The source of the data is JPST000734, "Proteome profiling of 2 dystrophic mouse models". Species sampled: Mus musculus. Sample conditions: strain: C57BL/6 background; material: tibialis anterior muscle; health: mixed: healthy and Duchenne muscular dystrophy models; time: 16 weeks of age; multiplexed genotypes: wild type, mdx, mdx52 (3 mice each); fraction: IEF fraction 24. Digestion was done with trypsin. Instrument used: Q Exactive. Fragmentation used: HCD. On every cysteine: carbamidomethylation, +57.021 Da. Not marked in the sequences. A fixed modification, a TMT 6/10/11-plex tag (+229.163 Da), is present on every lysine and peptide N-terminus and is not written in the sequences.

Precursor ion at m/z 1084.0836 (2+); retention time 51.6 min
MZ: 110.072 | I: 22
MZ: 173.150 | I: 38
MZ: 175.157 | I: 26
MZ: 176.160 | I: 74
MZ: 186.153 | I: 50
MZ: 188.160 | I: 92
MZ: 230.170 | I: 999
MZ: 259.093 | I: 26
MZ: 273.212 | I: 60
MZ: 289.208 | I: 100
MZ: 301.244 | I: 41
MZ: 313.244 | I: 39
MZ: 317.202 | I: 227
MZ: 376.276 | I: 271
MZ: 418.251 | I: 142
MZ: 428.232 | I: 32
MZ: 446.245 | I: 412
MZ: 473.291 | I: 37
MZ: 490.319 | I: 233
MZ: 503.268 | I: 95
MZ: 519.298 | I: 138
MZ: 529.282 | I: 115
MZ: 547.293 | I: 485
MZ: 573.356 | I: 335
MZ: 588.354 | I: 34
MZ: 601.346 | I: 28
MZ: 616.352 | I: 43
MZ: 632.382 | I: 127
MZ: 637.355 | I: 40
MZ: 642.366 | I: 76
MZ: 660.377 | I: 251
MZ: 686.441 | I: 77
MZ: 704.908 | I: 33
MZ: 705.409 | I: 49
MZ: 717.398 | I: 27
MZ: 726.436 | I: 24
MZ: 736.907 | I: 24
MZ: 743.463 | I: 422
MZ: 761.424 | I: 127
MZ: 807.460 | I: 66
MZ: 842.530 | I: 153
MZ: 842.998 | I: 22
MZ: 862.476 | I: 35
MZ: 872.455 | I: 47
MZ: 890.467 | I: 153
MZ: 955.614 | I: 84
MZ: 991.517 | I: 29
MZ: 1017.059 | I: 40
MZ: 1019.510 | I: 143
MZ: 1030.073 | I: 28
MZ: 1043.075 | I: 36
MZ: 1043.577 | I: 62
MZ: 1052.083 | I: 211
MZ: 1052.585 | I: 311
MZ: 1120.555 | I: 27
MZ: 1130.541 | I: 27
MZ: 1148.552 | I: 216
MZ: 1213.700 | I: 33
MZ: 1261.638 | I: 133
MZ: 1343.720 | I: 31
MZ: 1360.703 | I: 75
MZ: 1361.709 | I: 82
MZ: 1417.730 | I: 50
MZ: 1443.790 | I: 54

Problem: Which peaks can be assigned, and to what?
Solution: y1 at 376.276, y2 at 490.319, y3 at 637.355, y5 at 807.460, b1 at 317.202, b2 at 446.245, b3 at 547.293, b4 at 660.377, b5 at 761.424, b6 at 890.467, b7 at 1019.510, b8 at 1148.552, b9 at 1261.638, b10 at 1360.703, b11 at 1417.730, y2-NH3 at 473.291, y3-CH4SO at 573.356, y4-CH4SO at 686.441, y5-CH4SO at 743.463, y6-CH4SO at 842.530, y7-CH4SO at 955.614, y9-CH4SO at 1213.700, y11-CH4SO at 1443.790, b2-H2O at 428.232, b3-H2O at 529.282, b4-H2O at 642.366, b6-H2O at 872.455, b8-H2O at 1130.541, a1 at 289.208, a2 at 418.251, a3 at 519.298, a4 at 632.382, a6 at 862.476, a7 at 991.517, a8 at 1120.555, parent-CH4SO^2 at 1052.083, int. EE at 259.093, tag ion at 230.170, parent-CH4SO^2 13C at 1052.585, b10 13C at 1361.709

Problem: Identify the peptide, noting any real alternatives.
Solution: SETITEEELVGLM[Oxidation]NK (99%)